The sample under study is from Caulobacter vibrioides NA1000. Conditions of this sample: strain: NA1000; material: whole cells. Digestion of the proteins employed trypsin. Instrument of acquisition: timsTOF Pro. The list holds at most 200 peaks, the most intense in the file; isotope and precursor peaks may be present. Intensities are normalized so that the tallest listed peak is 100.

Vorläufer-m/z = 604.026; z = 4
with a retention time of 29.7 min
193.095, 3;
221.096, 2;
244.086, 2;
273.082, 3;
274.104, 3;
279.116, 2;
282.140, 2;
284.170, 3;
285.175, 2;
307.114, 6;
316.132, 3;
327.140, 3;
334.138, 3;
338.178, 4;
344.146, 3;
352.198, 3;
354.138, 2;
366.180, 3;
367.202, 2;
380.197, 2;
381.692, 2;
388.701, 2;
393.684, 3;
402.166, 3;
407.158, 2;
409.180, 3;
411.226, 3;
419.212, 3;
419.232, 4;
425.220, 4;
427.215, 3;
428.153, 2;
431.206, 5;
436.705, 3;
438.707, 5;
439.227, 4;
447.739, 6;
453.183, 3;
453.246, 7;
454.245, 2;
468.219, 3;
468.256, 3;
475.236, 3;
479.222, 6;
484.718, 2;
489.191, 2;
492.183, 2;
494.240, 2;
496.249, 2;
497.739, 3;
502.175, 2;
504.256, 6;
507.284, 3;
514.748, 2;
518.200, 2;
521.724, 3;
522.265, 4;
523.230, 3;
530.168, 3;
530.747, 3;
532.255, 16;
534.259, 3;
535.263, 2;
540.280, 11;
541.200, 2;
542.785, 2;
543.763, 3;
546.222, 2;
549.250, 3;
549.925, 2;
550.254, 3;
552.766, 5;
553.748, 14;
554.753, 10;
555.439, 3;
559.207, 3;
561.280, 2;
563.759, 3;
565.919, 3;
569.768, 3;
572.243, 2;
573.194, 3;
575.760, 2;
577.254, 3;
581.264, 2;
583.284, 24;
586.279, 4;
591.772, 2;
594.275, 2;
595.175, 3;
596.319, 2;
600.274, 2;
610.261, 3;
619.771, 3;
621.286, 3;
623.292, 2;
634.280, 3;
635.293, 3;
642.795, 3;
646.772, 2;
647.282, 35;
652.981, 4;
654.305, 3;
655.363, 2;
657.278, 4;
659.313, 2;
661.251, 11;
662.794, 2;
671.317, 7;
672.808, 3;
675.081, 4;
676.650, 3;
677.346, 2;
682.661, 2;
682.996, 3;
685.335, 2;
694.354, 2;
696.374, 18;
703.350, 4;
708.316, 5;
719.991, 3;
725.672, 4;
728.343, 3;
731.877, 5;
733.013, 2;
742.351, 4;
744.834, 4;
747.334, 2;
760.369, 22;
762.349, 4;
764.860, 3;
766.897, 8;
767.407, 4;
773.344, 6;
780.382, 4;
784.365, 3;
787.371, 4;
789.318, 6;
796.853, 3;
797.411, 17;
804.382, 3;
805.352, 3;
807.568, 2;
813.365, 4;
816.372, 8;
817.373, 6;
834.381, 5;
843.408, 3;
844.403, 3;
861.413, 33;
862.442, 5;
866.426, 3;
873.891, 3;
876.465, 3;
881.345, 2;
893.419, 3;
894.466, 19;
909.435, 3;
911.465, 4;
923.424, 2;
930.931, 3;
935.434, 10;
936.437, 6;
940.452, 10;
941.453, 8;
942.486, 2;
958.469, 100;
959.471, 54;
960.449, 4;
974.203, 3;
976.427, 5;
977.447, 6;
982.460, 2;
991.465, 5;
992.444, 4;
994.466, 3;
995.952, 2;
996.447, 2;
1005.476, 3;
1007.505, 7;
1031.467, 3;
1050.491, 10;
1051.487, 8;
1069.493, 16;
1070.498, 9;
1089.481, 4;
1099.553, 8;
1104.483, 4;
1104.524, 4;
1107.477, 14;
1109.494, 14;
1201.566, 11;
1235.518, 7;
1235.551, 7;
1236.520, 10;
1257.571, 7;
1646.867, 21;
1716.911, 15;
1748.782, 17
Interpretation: GYMTTIHSYTGDQPTLDTM[Oxidation]HK
Reliability: 99%
Next best: -
Molecular formula: C103H157N27O36S2
Monoisotopic mass: 2412.0726 Da
Intensity explained: 42%
Order not fixed by the main ion series: G1-Y2, T5-I6, S8-G11, H20-K21
Interpreted peaks:
958.469 → y8
959.471 → y8 13C
647.282 → y5
861.413 → y7
583.284 → y5-CH4SO
760.369 → y6
894.466 → y8-CH4SO
1748.782 → b16-H2O
797.411 → y7-CH4SO
532.255 → y4
1069.493 → y9-NH3
1201.566 → y10
940.452 → y8-H2O
1070.498 → y9-NH3 13C
941.453 → y8-H2O 13C
671.317 → y12-H2O^2
453.246 → int(TTIH)
431.206 → y3
742.351 → y6-H2O
439.227 → int(TIHS)
805.352 → y14^2
804.382 → b7
284.170 → y2
844.403 → y7-NH3
796.853 → y14-NH3^2
543.763 → y9^2
1031.467 → y18^2
468.256 → y4-CH4SO
393.684 → b7-H2O^2
274.104 → int(TGD)
873.891 → y15^2
193.095 → a2
654.305 → y17^3
843.408 → y7-H2O
352.198 → int(TIH)
453.183 → b4
621.286 → y11-NH3^2
221.096 → b2
454.245 → int(TTIH) 13C